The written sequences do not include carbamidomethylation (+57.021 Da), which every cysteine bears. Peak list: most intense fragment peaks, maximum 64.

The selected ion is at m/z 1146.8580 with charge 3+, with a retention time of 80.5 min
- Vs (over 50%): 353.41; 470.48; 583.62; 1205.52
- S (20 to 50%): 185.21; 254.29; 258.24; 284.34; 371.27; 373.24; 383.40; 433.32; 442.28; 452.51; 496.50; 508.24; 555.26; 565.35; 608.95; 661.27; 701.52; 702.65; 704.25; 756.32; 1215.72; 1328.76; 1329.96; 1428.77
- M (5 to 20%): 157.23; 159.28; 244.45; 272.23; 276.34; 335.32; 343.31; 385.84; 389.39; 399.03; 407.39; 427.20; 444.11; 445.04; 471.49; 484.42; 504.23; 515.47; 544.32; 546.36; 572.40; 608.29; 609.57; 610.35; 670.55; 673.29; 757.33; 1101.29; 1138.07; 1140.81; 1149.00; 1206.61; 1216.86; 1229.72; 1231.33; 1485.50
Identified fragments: none made
Proposed sequence: not identified

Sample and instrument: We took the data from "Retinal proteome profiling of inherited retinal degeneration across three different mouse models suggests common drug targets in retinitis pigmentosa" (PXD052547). The sample was sourced from Mus musculus. Proteolytic enzyme: trypsin. The peptide ions were fragmented by HCD; the mass spectrometer was Orbitrap Fusion Lumos. The fragment scans are low resolution (about ±0.5 m/z).